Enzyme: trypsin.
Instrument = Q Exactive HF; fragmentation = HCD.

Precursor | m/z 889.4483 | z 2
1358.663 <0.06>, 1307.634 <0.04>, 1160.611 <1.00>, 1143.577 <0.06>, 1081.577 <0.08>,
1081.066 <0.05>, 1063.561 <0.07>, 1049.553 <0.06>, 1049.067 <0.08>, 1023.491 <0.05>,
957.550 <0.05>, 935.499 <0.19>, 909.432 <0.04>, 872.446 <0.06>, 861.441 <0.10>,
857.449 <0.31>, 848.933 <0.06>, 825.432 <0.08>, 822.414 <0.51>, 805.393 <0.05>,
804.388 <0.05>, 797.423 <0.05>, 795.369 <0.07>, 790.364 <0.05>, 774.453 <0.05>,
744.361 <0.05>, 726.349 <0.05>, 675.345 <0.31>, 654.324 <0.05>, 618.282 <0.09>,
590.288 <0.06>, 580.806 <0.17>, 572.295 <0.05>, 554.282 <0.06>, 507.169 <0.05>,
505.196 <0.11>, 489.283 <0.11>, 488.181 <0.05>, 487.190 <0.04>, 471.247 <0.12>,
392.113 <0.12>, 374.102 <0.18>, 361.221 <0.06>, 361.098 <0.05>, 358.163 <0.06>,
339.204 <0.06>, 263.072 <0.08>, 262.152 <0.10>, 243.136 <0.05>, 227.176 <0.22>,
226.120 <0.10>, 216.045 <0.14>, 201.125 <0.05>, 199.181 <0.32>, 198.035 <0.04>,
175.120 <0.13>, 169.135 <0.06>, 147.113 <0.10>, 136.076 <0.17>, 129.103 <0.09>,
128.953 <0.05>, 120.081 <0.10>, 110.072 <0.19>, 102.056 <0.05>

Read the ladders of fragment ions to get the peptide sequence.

The neutral mass calculated from the precursor m/z 889.4483 and charge 2+ is 1776.882 Da.

y-ion series, C-terminus onward, starting at 19.018 (water plus a proton):
y1 175.120: +156.102 = R
y2 262.152: +87.032 = S
y3 361.221: +99.069 = V
y4 489.283: +128.062 = Q
y 675.345: +186.062 = a gap that could be W, or A + D, or E + G
y 822.414: +147.069 = F
y 935.499: +113.085 = L/I
y 1063.561: +128.062 = Q
y 1160.611: +97.050 = P
From the last y ion up to MH+: 617.28 = residues left unassigned

b series, read from the N-terminus, starting from a proton (1.007):
b2 227.176: +226.169 = tentatively L/I + L/I
b4 471.247: +244.071 = a gap that could be D + E, or M(+15.99) + P
b5 618.282: +147.035 = M(+15.99)

These singly charged ions give only part of the sequence: [226.169 Da][244.071 Da]M[+15.9949]PQLF[186.062 Da]QVSR. I and L are not distinguished.

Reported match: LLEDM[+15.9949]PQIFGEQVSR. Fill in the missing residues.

226.169 Da is LL, whose residues add up to 226.168.
244.071 Da is ED, whose residues add up to 244.070.
186.062 Da is GE, whose residues add up to 186.064.
Peptide mass: 1776.872 Da (calculated).

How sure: 99%
Interpreted peaks: 102.056 imm E | 120.081 imm F | 175.120 y1 | 199.181 a2 | 226.120 internal-PQ | 227.176 b2 | 243.136 internal-LE | 262.152 y2 | 263.072 internal-DM[+15.9949] | 339.204 internal-PQI | 358.163 internal-LED | 361.221 y3 | 374.102 internal-EDM[+15.9949]-H2O | 392.113 internal-EDM[+15.9949] | 471.247 b4 | 488.181 internal-DM[+15.9949]PQ | 489.283 y4 | 505.196 internal-LEDM[+15.9949] | 554.282 b5-CH4SO | 572.295 y10-NH3^2+ | 580.806 y10^2+ | 590.288 a5 | 618.282 b5 | 654.324 y11^2+ | 675.345 y6 | 805.393 y7-NH3 | 822.414 y7 | 857.449 prec-CH4SO^2+ | 935.499 y8 | 1063.561 y9 | 1143.577 y10-NH3 | 1160.611 y10